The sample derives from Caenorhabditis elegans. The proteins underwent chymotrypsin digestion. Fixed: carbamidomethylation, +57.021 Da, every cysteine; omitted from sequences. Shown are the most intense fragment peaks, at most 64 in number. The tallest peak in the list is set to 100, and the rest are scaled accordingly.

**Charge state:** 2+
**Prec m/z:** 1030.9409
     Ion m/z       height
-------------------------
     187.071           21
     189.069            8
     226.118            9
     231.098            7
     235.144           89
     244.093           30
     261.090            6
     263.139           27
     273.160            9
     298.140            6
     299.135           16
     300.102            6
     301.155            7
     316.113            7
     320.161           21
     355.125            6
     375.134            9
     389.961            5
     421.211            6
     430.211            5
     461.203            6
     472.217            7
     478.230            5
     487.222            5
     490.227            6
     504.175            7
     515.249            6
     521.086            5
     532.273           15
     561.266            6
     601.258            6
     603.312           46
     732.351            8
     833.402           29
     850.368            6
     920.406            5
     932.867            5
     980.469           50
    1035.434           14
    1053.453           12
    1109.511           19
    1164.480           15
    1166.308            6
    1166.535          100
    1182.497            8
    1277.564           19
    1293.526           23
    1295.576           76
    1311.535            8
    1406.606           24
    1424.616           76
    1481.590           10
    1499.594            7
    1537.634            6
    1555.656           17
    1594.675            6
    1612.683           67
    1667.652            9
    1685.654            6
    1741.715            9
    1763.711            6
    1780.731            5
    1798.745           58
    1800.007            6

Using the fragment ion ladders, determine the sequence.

The precursor m/z of 1030.9409 at charge 2+ translates to a neutral mass of 2059.867 Da.

y ladder from the C-terminus, baseline water + proton = 19.018:
y ion 532.273: +513.255 = a stretch of undetermined residues
y ion 603.312: +71.039 = A
y ion 732.351: +129.039 = E
y ion 833.402: +101.051 = T
y ion 980.469: +147.067 = F
y ion 1109.511: +129.042 = E
y ion 1166.535: +57.024 = G
y ion 1295.576: +129.041 = E
y ion 1424.616: +129.040 = E
y ion 1555.656: +131.040 = M
y ion 1612.683: +57.027 = G
y ion 1741.715: +129.032 = E
y ion 1798.745: +57.030 = G
The last y ion falls 262.13 short of MH+, which corresponds to a mass that would fit V + Y

b series, read from the N-terminus, starting from a proton (1.007):
b2 263.139: +262.132 = a mass that would fit V + Y
b3 320.161: +57.022 = G

These singly charged ions give only part of the sequence: [gap 262.132]GEGMEEGEFTEA[gap 513.255].

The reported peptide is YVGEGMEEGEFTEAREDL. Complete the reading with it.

262.132 Da is YV, whose residues add up to 262.132.
513.255 Da is REDL, whose residues add up to 513.255.
Whole peptide: calculated 2059.868 Da, measured 2059.867.

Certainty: 99%
Peak identities: 1166.54 (y10), 235.14 (a2), 1424.62 (y12), 1295.58 (y11), 1612.68 (y14), 1798.75 (y16), 980.47 (y8), 603.31 (y5), 244.09 (GEG internal), 833.40 (y7), 263.14 (b2), 1406.61 (y12-H2O), 187.07 (GE internal), 320.16 (b3), 1277.56 (y11-H2O), 1109.51 (y9), 1555.66 (y13), 532.27 (y4), 1741.72 (y15), 375.13 (GEGM internal), 189.07 (GM internal), 732.35 (y6), 231.10 (TE internal), 316.11 (EEG internal), 472.22 (ARED internal), 1594.68 (y14-H2O), 261.09 (ME internal), 515.25 (y4-NH3), 1780.73 (y16-H2O)